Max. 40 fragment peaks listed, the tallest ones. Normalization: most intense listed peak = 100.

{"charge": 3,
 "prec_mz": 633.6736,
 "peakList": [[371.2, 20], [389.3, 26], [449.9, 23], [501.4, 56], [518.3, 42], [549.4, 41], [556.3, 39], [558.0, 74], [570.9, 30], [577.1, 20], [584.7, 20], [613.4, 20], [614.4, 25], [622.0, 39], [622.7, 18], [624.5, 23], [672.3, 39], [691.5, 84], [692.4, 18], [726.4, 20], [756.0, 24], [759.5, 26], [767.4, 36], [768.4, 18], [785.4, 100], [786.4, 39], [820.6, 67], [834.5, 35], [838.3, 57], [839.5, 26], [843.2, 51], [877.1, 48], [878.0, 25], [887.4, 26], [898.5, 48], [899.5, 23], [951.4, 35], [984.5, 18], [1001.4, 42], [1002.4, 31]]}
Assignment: ITAADEAIINQQLEELK (very strong, 99%)
PTMs: none | Formula: C82H139N21O30 | Calculated monoisotopic mass: 1897.9997 Da | Explained intensity: 68% | Precursor neutral mass: 1897.999 Da
Ion assignments:
785.4 b8
691.5 b13^2+
558.0 y9^2+
820.6 b15^2+
501.4 y8^2+
843.2 y15^2+
898.5 b9
877.1 b16^2+
1001.4 y8
518.3 y4
786.4 b8 13C
672.3 b7
1002.4 y8 13C
570.9 b11^2+
887.4 y7
759.5 y6
389.3 y3
614.4 y10^2+ or y5-17
756.0 b14^2+
449.9 b9^2+
899.5 b9 13C
371.2 y3-18
613.4 y5-18
984.5 y8-17 or a10

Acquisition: The sample was sourced from Magallana gigas. Sample conditions: material: gill mitochondria; extract: phosphoprotein-enriched mitochondrial proteins. Digest: trypsin. Fragment m/z values are accurate only to about 0.5.